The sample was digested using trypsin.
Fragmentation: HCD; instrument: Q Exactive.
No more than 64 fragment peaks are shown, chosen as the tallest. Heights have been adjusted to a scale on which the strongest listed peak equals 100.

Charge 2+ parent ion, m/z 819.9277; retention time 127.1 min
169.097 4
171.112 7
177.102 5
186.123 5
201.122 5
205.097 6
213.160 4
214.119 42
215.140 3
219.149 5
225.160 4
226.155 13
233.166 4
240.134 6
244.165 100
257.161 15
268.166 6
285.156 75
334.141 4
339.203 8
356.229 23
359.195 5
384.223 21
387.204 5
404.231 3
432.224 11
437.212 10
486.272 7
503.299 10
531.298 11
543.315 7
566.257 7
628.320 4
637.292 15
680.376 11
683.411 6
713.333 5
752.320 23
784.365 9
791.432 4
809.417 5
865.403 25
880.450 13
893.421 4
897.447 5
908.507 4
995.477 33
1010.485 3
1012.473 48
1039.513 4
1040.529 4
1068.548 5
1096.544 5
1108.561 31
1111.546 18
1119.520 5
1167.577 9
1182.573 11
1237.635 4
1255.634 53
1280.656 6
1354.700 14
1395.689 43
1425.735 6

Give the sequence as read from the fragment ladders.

Precursor: m/z 819.9277; charge: 2+; neutral mass: 1637.841 Da.

We read the y series from the C-terminus, starting from water plus a proton (19.018):
y2 244.165: +225.147 = a gap that fits K + P (order open)
y3 359.195: +115.030 = D
y5 543.315: +184.120 = a gap that fits A + L/I (order open)
y6 680.376: +137.061 = H
y7 809.417: +129.041 = E
y8 880.450: +71.033 = A
y9 995.477: +115.027 = D
y10 1108.561: +113.084 = L/I
y11 1255.634: +147.073 = F
y12 1354.700: +99.066 = V
y13 1425.735: +71.035 = A
From the end of the y ladder to the whole peptide (MH+): 213.11 = a gap that fits G + R, or N + V (order open)

Take a proton (1.007) as the start and read the b series from the N-terminus:
b ion 214.119: +213.112 = a gap that fits G + R, or N + V (order open)
b ion 285.156: +71.037 = A
b ion 384.223: +99.067 = V
b ion 531.298: +147.075 = F
b ion 1096.544: +565.246 = a stretch that the mass alone does not identify
b ion 1167.577: +71.033 = A
b ion 1280.656: +113.079 = L/I
b ion 1395.689: +115.033 = D
Gap between the last b ion and the whole peptide (MH+, less water): 225.15 = a gap that fits K + P (order open)

So far the sequence reads (213.112 Da)AVFLDAEHALD(225.147 Da), with masses in place of the unread parts. Any L could be I.

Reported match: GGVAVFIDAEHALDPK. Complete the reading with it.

The gap of 213.112 is GGV, calculated 213.111.
The gap of 225.147 is PK, calculated 225.148.
Whole peptide: calculated 1637.841 Da, measured 1637.841.

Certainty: 0.99
Interpreted peaks: 171.112 VA internal, 186.123 a3, 214.119 b3, 226.155 y2-H2O, 244.165 y2, 257.161 a4, 285.156 b4, 356.229 a5, 359.195 y3, 384.223 b5, 437.212 HALD internal, 503.299 a6, 531.298 b6, 543.315 y5, 628.320 y11 2+, 680.376 y6, 809.417 y7, 880.450 y8, 995.477 y9, 1068.548 a11, 1096.544 b11, 1108.561 y10, 1167.577 b12, 1237.635 y11-H2O, 1255.634 y11, 1280.656 b13, 1354.700 y12, 1395.689 b14, 1425.735 y13